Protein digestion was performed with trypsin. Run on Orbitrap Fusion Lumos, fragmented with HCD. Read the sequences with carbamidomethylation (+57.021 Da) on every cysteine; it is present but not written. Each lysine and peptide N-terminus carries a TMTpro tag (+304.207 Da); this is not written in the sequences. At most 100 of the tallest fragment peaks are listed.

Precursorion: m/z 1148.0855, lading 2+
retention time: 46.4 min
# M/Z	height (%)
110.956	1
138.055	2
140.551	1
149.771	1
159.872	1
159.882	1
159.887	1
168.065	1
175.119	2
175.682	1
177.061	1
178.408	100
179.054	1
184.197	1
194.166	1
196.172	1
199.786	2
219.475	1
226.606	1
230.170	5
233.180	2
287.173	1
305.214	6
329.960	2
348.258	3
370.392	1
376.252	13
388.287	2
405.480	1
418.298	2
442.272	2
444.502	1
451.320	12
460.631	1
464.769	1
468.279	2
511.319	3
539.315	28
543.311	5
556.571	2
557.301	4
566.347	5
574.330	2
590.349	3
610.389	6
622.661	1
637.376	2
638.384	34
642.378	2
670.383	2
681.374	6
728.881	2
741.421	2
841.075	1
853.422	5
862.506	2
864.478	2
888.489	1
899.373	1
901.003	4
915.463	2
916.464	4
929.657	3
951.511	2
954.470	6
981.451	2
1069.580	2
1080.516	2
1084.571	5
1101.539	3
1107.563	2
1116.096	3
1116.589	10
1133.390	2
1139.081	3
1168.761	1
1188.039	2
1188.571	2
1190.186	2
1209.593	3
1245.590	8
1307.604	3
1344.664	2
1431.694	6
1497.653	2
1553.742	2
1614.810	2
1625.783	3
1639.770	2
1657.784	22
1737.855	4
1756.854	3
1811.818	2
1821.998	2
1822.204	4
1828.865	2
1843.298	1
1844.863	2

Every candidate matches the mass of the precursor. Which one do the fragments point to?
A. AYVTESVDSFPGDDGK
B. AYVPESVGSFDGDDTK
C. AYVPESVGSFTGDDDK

Pick C, AYVPESVGSFTGDDDK. Matched b and y ions by option: 7 for A, 15 for B and 19 for C.

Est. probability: 99%
Identified fragments:
ion	m/z
whole tag	305.214
a1+	348.258
b1+	376.252
y1+	451.320
a2+	511.319
b2+	539.315
y2+	566.347
a3+	610.389
b3+	638.384
y3+	681.374
y5+	853.422
b5+	864.478
b6+	951.511
y6+	954.470
y7+	1101.539
precursor-H2O++	1139.081
y8+	1188.571
y9+	1245.590
y10+	1344.664
y11+	1431.694
b13+	1614.810
y13-H2O+	1639.770
y13+	1657.784
y14+	1756.854
b15+	1844.863